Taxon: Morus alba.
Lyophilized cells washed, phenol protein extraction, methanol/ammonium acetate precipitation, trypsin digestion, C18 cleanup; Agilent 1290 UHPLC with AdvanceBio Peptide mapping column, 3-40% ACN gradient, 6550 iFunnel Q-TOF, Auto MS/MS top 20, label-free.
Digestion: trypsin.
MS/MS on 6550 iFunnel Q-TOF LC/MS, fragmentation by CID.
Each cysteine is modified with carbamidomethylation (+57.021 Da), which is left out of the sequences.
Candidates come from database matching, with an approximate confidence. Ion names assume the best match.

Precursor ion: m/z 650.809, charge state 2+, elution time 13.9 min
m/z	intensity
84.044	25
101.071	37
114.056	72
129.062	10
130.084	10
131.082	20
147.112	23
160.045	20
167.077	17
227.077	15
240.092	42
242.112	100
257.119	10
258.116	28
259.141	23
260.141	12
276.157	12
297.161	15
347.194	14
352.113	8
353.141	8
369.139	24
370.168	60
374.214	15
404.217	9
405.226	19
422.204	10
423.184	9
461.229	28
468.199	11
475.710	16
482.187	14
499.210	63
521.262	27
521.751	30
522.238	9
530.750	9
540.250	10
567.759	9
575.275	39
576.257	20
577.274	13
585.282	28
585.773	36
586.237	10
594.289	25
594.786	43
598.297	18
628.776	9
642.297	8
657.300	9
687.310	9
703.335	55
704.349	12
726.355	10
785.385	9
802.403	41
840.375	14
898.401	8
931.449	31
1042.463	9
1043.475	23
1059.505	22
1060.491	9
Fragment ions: 147.112 y1, 276.157 y2, 347.194 y3, 404.217 y4, 461.229 y5, 575.275 y6, 703.335 y7, 802.403 y8, 931.449 y9, 1059.505 y10, 594.289 y11(2+), 114.056 b1, 242.112 b2, 370.168 b3, 499.210 b4, 726.355 b6, 840.375 b7, 130.084 y1-NH3, 785.385 y8-NH3, 1042.463 y10-NH3, 521.751 y10-NH3(2+), 585.282 y11-H2O(2+), 585.773 y11-NH3(2+), 353.141 b3-NH3, 482.187 b4-NH3, 642.297 precursor-NH3(2+), 84.044 E-H2O immonium, 101.071 Q immonium
Peptide candidates: {"(ac)-AQQEVQNGGAEK": "secure, 99%"}
Mods: acetylation on the N-terminus | Chemical formula: C52H85N17O22 | Protein: VOC domain-containing protein (L484_015849, W9RDZ4) | Position in protein: 2-13 | Measured neutral mass: 1299.603 Da | Residues the ladder does not order: none